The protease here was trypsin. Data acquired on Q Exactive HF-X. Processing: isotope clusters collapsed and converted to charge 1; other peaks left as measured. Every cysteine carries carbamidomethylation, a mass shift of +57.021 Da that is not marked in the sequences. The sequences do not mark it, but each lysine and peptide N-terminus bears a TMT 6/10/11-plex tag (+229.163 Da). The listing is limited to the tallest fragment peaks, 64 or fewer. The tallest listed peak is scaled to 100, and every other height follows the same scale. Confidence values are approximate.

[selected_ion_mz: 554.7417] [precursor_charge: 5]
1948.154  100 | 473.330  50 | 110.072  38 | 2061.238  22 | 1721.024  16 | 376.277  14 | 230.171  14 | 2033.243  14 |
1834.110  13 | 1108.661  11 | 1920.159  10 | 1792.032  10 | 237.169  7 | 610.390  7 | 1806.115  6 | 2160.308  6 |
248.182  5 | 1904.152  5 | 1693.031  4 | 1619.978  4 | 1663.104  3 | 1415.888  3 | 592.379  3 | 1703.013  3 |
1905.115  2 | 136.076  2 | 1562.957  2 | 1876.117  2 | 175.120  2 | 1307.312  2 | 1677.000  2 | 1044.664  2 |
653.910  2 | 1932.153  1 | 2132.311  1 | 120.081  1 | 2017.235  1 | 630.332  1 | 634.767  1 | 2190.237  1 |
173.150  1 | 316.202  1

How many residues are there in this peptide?
It contains 17 residues.

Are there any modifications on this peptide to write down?
Modifications to report: none.

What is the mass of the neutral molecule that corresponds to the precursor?
2768.672 Da, i.e. (m/z − 1.00728) × 5.

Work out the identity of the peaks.
376.277  y(1)
473.330  y(2)
237.169  y(2) 2+
610.390  y(3)
630.332  b(4)
1415.888  b(7)
1562.957  b(8)
1619.978  b(9)
1721.024  b(10)
1834.110  b(11)
1948.154  b(12)
2061.238  b(13)
2160.308  b(14)
592.379  y(3)-H2O
1703.013  b(10)-H2O
1693.031  a(10)
1806.115  a(11)
1920.159  a(12)
2033.243  a(13)
2132.311  a(14)
110.072  imm(H)
120.081  imm(F)
230.171  tag ion

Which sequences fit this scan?
AAEEAKKFGTINIVHPK, 0.99

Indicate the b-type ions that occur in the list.
b4, b7, b8, b9, b10, b11, b12, b13 and b14.

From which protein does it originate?
Phosphoserine aminotransferase (PSAT1, Q9Y617), residues 111 to 127.